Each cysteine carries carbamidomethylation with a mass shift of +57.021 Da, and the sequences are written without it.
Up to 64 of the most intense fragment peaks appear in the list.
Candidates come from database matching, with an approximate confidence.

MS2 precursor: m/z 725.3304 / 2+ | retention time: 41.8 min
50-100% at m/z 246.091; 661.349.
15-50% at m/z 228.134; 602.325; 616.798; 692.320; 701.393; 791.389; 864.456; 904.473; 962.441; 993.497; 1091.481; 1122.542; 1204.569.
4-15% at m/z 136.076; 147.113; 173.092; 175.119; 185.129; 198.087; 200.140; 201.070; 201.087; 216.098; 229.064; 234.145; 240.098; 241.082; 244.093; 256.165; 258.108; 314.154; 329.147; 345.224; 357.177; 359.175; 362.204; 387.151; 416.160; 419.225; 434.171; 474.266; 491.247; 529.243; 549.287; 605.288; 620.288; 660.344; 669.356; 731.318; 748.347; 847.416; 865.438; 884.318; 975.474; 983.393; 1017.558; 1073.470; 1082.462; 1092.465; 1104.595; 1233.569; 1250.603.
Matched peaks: y1 = 147.113, y2 = 234.145, y3 = 362.204, y4 = 491.247, y5 = 620.288, y6 = 748.347, y7 = 847.416, y8 = 962.441, y9 = 1091.481, y10 = 1204.569, b2 = 246.091, b3 = 359.175, y6-NH3 = 731.318, y9-H2O = 1073.470, b2-NH3 = 229.064, internal-NIE = 357.177, internal-QEE = 387.151
Top candidate: MNIEDVQEEQSK
Estimated confidence: confident
Other possibilities: none in contention
Theoretical neutral mass: 1448.6453 Da; From protein: Nucleolar protein 14 (Nop14, Q8R3N1); Location: 336-347; Precursor neutral mass: 1448.646 Da
Likely interfering peptide: AEQEEYVQEGIR (2+, m/z 725.84): y1 = 175.119, b2 = 201.087, b3 = 329.147, y3 = 345.224, y4 = 474.266, y5 = 602.325, y6 = 701.393, y7 = 864.456, y8 = 993.497, y9 = 1122.542, y10 = 1250.603

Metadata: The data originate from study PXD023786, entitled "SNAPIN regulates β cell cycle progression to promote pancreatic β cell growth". The sample was taken from Mus musculus. Conditions of this sample: strain: Min6; material: pancreatic beta cell line cells; treatment: anti-Flag pull-down; extract: Flag immunoprecipitation eluate. The digesting enzyme was trypsin. The measurements used Orbitrap Fusion Lumos as the mass spectrometer and HCD for fragmentation.